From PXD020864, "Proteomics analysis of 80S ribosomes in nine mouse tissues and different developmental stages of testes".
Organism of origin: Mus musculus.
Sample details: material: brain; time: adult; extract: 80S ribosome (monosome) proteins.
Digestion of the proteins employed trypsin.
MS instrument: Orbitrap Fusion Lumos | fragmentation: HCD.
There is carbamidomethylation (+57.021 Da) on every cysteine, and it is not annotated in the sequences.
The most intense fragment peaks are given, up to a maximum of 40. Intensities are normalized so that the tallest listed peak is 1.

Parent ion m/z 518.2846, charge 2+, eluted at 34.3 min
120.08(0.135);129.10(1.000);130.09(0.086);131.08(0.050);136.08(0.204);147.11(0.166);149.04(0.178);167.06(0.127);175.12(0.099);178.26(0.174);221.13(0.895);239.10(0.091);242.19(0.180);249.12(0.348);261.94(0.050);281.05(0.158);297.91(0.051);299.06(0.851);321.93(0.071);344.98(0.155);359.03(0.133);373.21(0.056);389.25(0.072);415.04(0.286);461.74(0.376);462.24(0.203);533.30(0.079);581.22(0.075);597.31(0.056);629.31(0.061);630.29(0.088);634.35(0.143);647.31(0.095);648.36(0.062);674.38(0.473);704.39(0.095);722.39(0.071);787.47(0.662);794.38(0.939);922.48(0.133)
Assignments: 120.08 = imm F, 129.10 = y1-H2O, 130.09 = y1-NH3, 147.11 = y1, 242.19 = b2, 389.25 = b3, 461.74 = y7^2+, 462.24 = y3, 629.31 = y5-H2O, 630.29 = y5-NH3, 647.31 = y5, 794.38 = y6, 922.48 = y7
Peptide call: LKFQGWEK
Posterior probability: 0.98
Elemental formula: C50H74N12O12
Precursor error: -0.3 ppm
Explained intensity: 38%
Bonds covered: 5 of 7
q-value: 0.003
From protein: Receptor-type tyrosine-protein phosphatase zeta (Ptprz1, B9EKR1)
Residues: 80-87
Precursor neutral mass: 1034.555 Da
Order not fixed by the main ion series: Q4-G5, W6-E7